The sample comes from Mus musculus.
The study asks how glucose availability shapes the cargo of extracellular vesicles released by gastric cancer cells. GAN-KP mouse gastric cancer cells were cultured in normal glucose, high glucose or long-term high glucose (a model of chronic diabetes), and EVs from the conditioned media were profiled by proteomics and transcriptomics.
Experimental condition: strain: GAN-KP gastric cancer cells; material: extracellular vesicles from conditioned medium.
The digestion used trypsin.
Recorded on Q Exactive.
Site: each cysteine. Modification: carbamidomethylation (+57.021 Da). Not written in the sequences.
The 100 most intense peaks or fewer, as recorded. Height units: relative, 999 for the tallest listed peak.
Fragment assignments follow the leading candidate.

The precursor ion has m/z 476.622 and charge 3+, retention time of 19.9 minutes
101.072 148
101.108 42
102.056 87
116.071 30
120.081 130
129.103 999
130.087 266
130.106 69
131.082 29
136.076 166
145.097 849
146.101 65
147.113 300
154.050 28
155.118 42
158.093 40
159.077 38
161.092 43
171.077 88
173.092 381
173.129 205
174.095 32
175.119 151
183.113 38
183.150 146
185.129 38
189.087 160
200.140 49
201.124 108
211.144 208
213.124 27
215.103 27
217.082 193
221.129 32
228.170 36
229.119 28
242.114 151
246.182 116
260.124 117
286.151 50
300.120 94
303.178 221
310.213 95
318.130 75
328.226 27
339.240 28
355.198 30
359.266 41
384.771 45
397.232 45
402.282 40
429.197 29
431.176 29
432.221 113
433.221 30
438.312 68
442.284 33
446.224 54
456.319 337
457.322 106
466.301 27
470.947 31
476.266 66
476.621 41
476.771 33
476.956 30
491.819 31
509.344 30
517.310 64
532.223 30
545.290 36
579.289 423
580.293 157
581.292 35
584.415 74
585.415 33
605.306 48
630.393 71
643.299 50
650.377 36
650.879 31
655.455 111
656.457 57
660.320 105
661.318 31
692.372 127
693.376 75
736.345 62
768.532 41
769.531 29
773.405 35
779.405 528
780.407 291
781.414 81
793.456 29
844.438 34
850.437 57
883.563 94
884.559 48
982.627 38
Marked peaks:
147.113,y1
246.182,y2
359.266,y3
456.319,y4
584.415,y5
655.455,y6
328.226,y6²⁺
768.532,y7
384.771,y7²⁺
883.563,y8
442.284,y8²⁺
982.627,y9
491.819,y9²⁺
650.377,y12²⁺
446.224,b4
545.290,b5
660.320,b6
773.405,b7
844.438,b8
129.103,y1-H2O
130.087,y1-NH3
228.170,y2-H2O
213.124,b2-NH3
429.197,b4-NH3
215.103,b4-NH3²⁺
643.299,b6-NH3
101.108,a1
470.947,prec-NH3³⁺
476.621,prec³⁺
300.120,internal TSE-H2O
310.213,internal PLV
318.130,internal TSE
339.240,internal KPL
431.176,internal SEVD
102.056,imm. E
130.106,y1-H2O M+1
457.322,y4 M+1
476.956,prec³⁺ M+1
585.415,y5 M+1
650.879,y12²⁺ M+1
656.457,y6 M+1
661.318,b6 M+1
769.531,y7 M+1
884.559,y8 M+1
Proposed sequence: KTSEVDLAKPLVK 99%
Modified residues: none | Calculated monoisotopic mass: 1426.8395 Da | Explained intensity: 38% | Backbone bonds with an ion: 10 of 12 | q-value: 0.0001 | Protein match: Programmed cell death 6-interacting protein (Pdcd6ip, Q9WU78) | Protein's organism: Mus musculus | Observed mass: 1426.844 Da | Order not shown by the fragments: T2-E4